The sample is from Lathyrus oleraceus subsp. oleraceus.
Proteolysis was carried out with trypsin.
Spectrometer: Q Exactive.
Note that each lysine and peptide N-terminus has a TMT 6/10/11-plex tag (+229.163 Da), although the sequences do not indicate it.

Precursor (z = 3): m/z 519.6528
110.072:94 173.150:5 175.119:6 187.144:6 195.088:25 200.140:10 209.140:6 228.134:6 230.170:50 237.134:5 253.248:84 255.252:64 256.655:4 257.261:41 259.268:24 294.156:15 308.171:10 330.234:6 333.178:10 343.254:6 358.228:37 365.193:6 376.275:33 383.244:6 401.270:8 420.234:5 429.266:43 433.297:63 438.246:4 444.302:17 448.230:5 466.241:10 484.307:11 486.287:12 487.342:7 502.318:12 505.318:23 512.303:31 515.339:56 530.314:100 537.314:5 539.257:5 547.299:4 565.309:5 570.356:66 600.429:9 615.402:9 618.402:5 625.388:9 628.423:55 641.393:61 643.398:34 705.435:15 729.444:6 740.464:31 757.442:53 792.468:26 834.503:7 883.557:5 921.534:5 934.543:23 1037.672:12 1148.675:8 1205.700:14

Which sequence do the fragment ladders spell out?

The precursor at m/z 519.6528 with charge 3+ has a neutral mass of 1555.937 Da.

From the C-terminus, the y series, with water plus one proton (19.018) as its origin:
y1 376.275: +357.257 = K(+229.16)
y2 505.318: +129.043 = E
y3 618.402: +113.084 = L/I
y4 705.435: +87.033 = S
y5 792.468: +87.033 = S
How far from the last y ion to MH+? 764.48 = a gap of unknown composition

b series | from N-terminus | start H+ (1.007):
b1 343.254: +342.247 = L/I with the terminal +229.16
b2 444.302: +101.048 = T
b3 515.339: +71.037 = A
b4 628.423: +113.084 = L/I

From b 628.423, y 792.468 and the neutral mass: 137.06 = H

So the match is LTALHSSIEK, and its mass works out to 1555.934 Da. The masses do not tell L from I, so that choice is not read from the ladders.

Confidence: 99%
Marked peaks: Imm-H at 110.072, b3 at 515.339, b4 at 628.423, cleaved tag at 230.170, y1 at 376.275, y5 at 792.468, y2 at 505.318, b2 at 444.302, y4 at 705.435, a4 at 600.429, a3 at 487.342, b6-H2O at 834.503, b1 at 343.254, b5++ at 383.244, b7-H2O at 921.534, y3 at 618.402
Apparently also in the isolation window: QATINIGTIGHVAHGK, charge 4, m/z 519.56; its peaks: b2 at 429.266, y2 at 433.297, b3 at 530.314, y3 at 570.356, y4 at 641.393, b4 at 643.398, y5 at 740.464, b5 at 757.442, y7 at 934.543, y9 at 1148.675, y10 at 1205.700